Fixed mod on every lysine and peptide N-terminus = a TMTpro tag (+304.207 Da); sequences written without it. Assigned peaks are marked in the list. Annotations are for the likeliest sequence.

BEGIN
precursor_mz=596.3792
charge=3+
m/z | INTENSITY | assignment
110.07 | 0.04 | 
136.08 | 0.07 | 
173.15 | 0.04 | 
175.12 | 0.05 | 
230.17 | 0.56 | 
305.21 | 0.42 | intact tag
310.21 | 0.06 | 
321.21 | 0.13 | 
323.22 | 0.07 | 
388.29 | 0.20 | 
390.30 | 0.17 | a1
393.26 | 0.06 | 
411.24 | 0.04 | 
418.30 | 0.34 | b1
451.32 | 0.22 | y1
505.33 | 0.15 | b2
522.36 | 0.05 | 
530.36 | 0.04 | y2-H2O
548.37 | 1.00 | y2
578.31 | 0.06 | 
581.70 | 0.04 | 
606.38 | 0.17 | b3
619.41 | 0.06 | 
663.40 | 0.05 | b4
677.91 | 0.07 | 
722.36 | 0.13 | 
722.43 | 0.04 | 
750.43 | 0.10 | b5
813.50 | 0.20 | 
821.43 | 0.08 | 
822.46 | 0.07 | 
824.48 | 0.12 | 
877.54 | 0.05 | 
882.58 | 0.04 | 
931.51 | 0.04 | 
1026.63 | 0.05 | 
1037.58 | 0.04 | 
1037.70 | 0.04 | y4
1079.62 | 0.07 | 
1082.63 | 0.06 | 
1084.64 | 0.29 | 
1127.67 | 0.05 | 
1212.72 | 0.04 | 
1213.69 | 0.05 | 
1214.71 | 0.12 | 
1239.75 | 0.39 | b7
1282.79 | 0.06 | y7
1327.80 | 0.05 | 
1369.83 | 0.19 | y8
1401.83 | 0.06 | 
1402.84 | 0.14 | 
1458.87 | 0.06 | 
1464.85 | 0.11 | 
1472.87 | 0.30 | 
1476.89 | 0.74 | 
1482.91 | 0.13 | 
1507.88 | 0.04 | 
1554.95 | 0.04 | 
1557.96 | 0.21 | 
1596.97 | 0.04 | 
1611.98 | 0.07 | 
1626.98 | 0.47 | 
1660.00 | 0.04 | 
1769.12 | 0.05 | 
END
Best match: LSTGSGKPK
Match confidence: near certain, 99%
Competing matches: none in contention
Theoretical neutral mass: 1786.1134 Da
Cleavages seen: 7 of 8
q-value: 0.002

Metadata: The sample is from Mus musculus. Conditions of this sample: strain: C57BL/6J; genotype: wild type; mixed in run: ages 6, 15, 24 and 30 months. Proteins were subjected to digestion with trypsin. The spectra were recorded on Orbitrap Fusion Lumos.